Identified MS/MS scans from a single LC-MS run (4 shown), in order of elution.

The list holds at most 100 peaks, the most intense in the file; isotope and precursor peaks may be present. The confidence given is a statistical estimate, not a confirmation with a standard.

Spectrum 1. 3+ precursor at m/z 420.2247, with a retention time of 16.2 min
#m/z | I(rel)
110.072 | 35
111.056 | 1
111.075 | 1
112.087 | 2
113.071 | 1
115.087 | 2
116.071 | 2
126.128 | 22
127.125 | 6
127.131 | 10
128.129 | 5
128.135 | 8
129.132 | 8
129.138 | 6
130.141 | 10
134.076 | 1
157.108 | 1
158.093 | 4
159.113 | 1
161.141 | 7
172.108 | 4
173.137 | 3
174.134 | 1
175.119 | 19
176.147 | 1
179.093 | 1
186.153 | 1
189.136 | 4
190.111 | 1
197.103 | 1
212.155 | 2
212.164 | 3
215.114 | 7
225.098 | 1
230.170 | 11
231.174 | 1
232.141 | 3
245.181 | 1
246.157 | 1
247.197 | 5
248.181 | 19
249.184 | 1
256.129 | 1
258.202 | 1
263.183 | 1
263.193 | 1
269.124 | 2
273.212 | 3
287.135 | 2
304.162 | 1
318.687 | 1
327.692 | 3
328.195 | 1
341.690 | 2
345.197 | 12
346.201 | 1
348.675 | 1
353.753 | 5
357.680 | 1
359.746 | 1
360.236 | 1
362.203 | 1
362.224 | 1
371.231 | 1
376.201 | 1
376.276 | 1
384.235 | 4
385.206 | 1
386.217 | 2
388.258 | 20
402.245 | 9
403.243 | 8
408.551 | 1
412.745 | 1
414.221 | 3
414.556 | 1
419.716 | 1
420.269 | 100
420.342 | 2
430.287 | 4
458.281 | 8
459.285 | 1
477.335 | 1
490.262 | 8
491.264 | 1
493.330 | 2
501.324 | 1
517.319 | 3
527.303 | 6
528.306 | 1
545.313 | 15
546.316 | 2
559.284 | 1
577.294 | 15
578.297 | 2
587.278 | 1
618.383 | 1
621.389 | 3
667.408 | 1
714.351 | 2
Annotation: {"175.119": "y1", "304.162": "y2", "490.262": "y4", "577.294": "y5", "714.351": "y6", "357.680": "y6 2+", "345.197": "b1", "458.281": "b2", "545.313": "b3", "341.690": "b4 2+", "385.206": "b5 2+", "157.108": "y1-H2O", "158.093": "y1-NH3", "287.135": "y2-NH3", "559.284": "y5-H2O", "348.675": "y6-H2O 2+", "527.303": "b3-H2O", "376.201": "b5-H2O 2+", "430.287": "a2", "517.319": "a3", "414.221": "precursor-H2O 3+", "197.103": "internal-SH-CO", "225.098": "internal-SH", "110.072": "imm H", "112.087": "imm R-NH3", "230.170": "intact tag", "126.128": "tag reporter", "127.125": "tag reporter", "127.131": "tag reporter", "128.129": "tag reporter", "128.135": "tag reporter", "129.132": "tag reporter", "129.138": "tag reporter", "130.141": "tag reporter", "111.075": "imm H 13C", "231.174": "intact tag 13C", "346.201": "b1 13C", "414.556": "precursor-H2O 3+ 13C", "459.285": "b2 13C", "491.264": "y4 13C", "528.306": "b3-H2O 13C", "546.316": "b3 13C", "578.297": "y5 13C"}
Possible sequences:
- [TMT6plex]-DISHSSVER | 0.99
Mods: a TMT 6/10/11-plex tag on the N-terminus | Share of listed intensity explained: 49% | Bond coverage: 7 of 8 | Observed mass: 1257.652 Da | Order taken from the database: S6-V7

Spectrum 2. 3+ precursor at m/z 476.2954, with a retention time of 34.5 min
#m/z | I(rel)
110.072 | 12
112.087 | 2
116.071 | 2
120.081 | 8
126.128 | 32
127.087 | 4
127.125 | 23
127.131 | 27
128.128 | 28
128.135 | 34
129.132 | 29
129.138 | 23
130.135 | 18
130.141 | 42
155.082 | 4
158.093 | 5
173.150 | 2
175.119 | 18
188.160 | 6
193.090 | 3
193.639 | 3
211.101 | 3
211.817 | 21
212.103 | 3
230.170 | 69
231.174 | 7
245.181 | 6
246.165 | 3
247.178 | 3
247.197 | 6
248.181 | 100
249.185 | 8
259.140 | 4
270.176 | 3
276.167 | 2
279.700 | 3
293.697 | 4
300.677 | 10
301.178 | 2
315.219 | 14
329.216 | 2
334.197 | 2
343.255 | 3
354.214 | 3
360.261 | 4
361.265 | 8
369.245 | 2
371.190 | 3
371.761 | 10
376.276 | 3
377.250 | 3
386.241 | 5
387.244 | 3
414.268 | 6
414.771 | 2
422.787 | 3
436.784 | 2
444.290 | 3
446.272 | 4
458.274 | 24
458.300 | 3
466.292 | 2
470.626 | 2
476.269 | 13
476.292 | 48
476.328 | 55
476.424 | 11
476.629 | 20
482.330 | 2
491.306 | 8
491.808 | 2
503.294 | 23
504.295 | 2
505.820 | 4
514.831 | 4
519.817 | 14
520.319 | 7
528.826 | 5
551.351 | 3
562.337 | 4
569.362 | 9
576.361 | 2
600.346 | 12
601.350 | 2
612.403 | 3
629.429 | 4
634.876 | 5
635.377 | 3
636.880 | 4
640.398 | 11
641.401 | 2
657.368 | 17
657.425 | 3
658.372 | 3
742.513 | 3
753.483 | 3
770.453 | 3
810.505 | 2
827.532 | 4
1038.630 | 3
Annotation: {"175.119": "y1", "276.167": "y2", "446.272": "y4", "503.294": "y5", "600.346": "y6", "300.677": "y6 2+", "657.368": "y7", "770.453": "y8", "193.639": "b1 2+", "293.697": "b3 2+", "657.425": "b4", "329.216": "b4 2+", "827.532": "b6", "414.268": "b6 2+", "491.306": "b8 2+", "1038.630": "b9", "519.817": "b9 2+", "576.361": "b10 2+", "158.093": "y1-NH3", "259.140": "y2-NH3", "482.330": "b2-NH3", "569.362": "b3-NH3", "640.398": "b4-NH3", "753.483": "b5-NH3", "810.505": "b6-NH3", "629.429": "a4", "476.292": "precursor 3+", "212.103": "internal-GPG", "112.087": "imm R-NH3", "230.170": "intact tag", "126.128": "tag reporter", "127.125": "tag reporter", "127.131": "tag reporter", "128.128": "tag reporter", "128.135": "tag reporter", "129.132": "tag reporter", "129.138": "tag reporter", "130.135": "tag reporter", "130.141": "tag reporter", "231.174": "intact tag 13C", "301.178": "y6 2+ 13C", "414.771": "b6 2+ 13C", "476.629": "precursor 3+ 13C", "491.808": "b8 2+ 13C", "504.295": "y5 13C", "520.319": "b9 2+ 13C", "601.350": "y6 13C", "641.401": "b4-NH3 13C", "658.372": "y7 13C"}
Possible sequences:
- [TMT6plex]-RLSALGPGGLTR | 0.99
Mods: a TMT 6/10/11-plex tag on the N-terminus | Share of listed intensity explained: 59% | Bond coverage: 10 of 11 | Observed mass: 1425.864 Da | Order taken from the database: L2-S3

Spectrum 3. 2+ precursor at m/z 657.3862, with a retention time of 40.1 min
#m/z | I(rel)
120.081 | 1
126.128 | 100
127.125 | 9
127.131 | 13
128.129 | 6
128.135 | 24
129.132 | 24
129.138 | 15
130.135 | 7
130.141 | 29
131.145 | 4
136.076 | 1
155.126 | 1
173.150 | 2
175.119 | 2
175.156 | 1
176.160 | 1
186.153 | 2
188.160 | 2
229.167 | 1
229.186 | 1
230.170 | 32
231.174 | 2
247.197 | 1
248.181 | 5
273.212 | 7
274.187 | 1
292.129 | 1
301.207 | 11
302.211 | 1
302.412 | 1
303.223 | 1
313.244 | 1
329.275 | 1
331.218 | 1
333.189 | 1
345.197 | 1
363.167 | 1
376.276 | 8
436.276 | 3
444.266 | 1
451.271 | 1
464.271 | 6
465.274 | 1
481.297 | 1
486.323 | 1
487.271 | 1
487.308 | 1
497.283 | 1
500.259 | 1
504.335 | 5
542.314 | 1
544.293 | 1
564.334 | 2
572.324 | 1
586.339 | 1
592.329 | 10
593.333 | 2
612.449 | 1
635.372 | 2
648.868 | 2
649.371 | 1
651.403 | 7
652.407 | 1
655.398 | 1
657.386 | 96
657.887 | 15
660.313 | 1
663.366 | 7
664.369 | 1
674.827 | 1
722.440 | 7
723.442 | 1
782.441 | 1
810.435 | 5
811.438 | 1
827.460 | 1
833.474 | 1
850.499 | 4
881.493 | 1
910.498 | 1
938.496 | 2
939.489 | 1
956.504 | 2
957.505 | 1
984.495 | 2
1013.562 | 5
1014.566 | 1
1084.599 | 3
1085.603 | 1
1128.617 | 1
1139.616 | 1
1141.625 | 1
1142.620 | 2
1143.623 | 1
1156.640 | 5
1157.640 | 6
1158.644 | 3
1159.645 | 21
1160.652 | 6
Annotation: {"376.276": "y1", "504.335": "y2", "651.403": "y3", "722.440": "y4", "850.499": "y5", "1013.562": "y6", "301.207": "b1", "464.271": "b2", "592.329": "b3", "663.366": "b4", "810.435": "b5", "938.496": "b6", "486.323": "y2-H2O", "487.308": "y2-NH3", "833.474": "y5-NH3", "273.212": "a1", "436.276": "a2", "564.334": "a3", "635.372": "a4", "782.441": "a5", "910.498": "a6", "648.868": "precursor-NH3 2+", "657.386": "precursor 2+", "292.129": "internal-YQ", "363.167": "internal-YQA", "120.081": "imm F", "136.076": "imm Y", "230.170": "intact tag", "126.128": "tag reporter", "127.125": "tag reporter", "127.131": "tag reporter", "128.129": "tag reporter", "128.135": "tag reporter", "129.132": "tag reporter", "129.138": "tag reporter", "130.135": "tag reporter", "130.141": "tag reporter", "131.145": "tag reporter", "231.174": "intact tag 13C", "302.211": "b1 13C", "465.274": "b2 13C", "593.333": "b3 13C", "649.371": "precursor-NH3 2+ 13C", "652.407": "y3 13C", "657.887": "precursor 2+ 13C", "664.369": "b4 13C", "723.442": "y4 13C", "811.438": "b5 13C", "1014.566": "y6 13C"}
Possible sequences:
- [TMT6plex]-AYQAFQK[TMT6plex] | 0.99
Mods: a TMT 6/10/11-plex tag on the N-terminus and a TMT 6/10/11-plex tag on K7 | Share of listed intensity explained: 84% | Bond coverage: 6 of 6 | From protein: Large ribosomal subunit protein uL10 (rplJ, Q31QK5) | Organism: Synechococcus elongatus | Observed mass: 1312.758 Da | Order taken from the database: none
Likely interfering peptide: [TMT6plex]-TPNLPEVC[Carbamidomethyl]R [z=2] - y1 175.119, b3 542.314, b4 655.398, y5 660.313, b6 881.493, y8 984.495

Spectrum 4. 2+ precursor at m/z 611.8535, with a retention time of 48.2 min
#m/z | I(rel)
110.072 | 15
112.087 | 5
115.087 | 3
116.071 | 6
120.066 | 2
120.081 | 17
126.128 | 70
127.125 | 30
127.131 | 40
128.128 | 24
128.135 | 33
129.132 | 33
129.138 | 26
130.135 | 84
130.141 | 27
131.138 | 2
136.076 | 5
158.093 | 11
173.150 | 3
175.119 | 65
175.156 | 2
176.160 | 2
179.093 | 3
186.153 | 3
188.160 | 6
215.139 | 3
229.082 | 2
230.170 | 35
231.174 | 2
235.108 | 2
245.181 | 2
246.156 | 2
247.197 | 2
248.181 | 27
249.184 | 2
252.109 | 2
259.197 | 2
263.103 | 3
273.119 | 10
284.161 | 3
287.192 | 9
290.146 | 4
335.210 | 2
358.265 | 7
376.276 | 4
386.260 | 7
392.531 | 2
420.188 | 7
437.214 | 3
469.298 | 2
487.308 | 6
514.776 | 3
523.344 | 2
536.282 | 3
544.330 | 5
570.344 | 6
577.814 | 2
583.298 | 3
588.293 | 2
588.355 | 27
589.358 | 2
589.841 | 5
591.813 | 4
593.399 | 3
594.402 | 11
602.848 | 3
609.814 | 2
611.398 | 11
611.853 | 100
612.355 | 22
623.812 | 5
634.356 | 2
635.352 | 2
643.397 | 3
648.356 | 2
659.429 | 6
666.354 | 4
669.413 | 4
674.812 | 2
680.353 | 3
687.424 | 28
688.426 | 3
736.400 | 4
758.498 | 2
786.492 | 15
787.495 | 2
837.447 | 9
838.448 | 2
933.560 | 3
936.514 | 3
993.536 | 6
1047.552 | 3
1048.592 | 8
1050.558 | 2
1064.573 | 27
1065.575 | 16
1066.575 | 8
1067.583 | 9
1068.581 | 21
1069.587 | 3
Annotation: {"175.119": "y1", "290.146": "y2", "437.214": "y3", "536.282": "y4", "736.400": "y6", "837.447": "y7", "936.514": "y8", "287.192": "b1", "386.260": "b2", "487.308": "b3", "588.355": "b4", "687.424": "b5", "786.492": "b6", "933.560": "b7", "1048.592": "b8", "158.093": "y1-NH3", "273.119": "y2-NH3", "420.188": "y3-NH3", "469.298": "b3-H2O", "570.344": "b4-H2O", "669.413": "b5-H2O", "259.197": "a1", "358.265": "a2", "659.429": "a5", "758.498": "a6", "602.848": "precursor-H2O 2+", "611.853": "precursor 2+", "235.108": "internal-FD-CO", "263.103": "internal-FD", "112.087": "imm R-NH3", "120.081": "imm F", "230.170": "intact tag", "126.128": "tag reporter", "127.125": "tag reporter", "127.131": "tag reporter", "128.128": "tag reporter", "128.135": "tag reporter", "129.132": "tag reporter", "129.138": "tag reporter", "130.135": "tag reporter", "130.141": "tag reporter", "131.138": "tag reporter", "231.174": "intact tag 13C", "589.358": "b4 13C", "612.355": "precursor 2+ 13C", "688.426": "b5 13C", "787.495": "b6 13C", "838.448": "y7 13C"}
Possible sequences:
- [TMT6plex]-GVTTVVFDR | 0.99
Mods: a TMT 6/10/11-plex tag on the N-terminus | Share of listed intensity explained: 75% | Bond coverage: 8 of 8 | From protein: Large ribosomal subunit protein uL18 (rplR, Q31L22) | Organism: Synechococcus elongatus | Observed mass: 1221.692 Da | Order taken from the database: none

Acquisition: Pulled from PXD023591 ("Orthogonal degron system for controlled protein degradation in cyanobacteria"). The biological source of the sample is Synechococcus elongatus PCC 7942 = FACHB-805. The study installs and optimizes an orthogonal degron system for inducible, controlled protein degradation in the cyanobacterium Synechococcus elongatus PCC 7942. Proteome-wide effects were assessed by TMT-labelled quantitative proteomics comparing uninduced cultures with cultures induced for 2 h and 4 h, three replicates each, all multiplexed in one run. The sample: strain: PCC 7942; method: TMT labelling, nanoLC-MS/MS Q Exactive HF-X, HCD DDA; mixed conditions: uninduced, 2 h induced, 4 h induced degron system (3 replicates each). The protein sample was treated with trypsin for digestion.